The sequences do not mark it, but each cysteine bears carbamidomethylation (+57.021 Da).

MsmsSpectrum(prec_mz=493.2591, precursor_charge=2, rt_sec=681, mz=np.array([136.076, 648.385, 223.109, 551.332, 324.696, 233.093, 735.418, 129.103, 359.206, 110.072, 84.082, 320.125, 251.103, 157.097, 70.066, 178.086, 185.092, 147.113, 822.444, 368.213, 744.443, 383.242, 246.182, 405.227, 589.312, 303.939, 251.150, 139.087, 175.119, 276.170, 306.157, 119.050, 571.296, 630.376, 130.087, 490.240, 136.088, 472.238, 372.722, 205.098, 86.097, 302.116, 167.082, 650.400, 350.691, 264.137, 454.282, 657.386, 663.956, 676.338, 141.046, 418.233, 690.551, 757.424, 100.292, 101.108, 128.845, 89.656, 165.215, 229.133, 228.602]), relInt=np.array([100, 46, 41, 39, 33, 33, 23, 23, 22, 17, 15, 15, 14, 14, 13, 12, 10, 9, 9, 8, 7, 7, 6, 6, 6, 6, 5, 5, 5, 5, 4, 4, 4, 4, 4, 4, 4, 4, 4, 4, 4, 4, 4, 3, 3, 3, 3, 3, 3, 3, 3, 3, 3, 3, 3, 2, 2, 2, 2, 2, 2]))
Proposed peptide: YSSPPAHVK [firm, 99%]
Mods: none
Formula: C45H68N12O13
Error: +0.8 ppm
Backbone bonds with an ion: 8 of 8
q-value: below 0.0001
Protein: Titin (Ttn, A2ASS6)
Taxon: Mus musculus
Observed mass: 984.504 Da
Residues whose order the peaks leave open: none
Identified fragments: 147.113 y1+ +K; 246.182 y2+ +V; 383.242 y3+ +H; 454.282 y4+ +A; 551.332 y5+ +P; 276.170 y5++; 648.385 y6+ +P; 324.696 y6++; 735.418 y7+ +S; 368.213 y7++; 822.444 y8+ +S; 251.103 b2+ +YS; 129.103 y1-H2O+; 130.087 y1-NH3+; 359.206 y7-H2O++; 233.093 b2-H2O+; 320.125 b3-H2O+; 223.109 a2+; 157.097 internal SP-CO; 167.082 internal SP-H2O; 185.092 internal SP; 306.157 internal PAH; 405.227 internal PAHV; 70.066 imm. P; 84.082 imm. K-NH3; 101.108 imm. K; 110.072 imm. H; 136.076 imm. Y

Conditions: Species sampled: Mus musculus. The protease used was trypsin. Mass spectrometer: Q Exactive HF. Fragmentation method: HCD.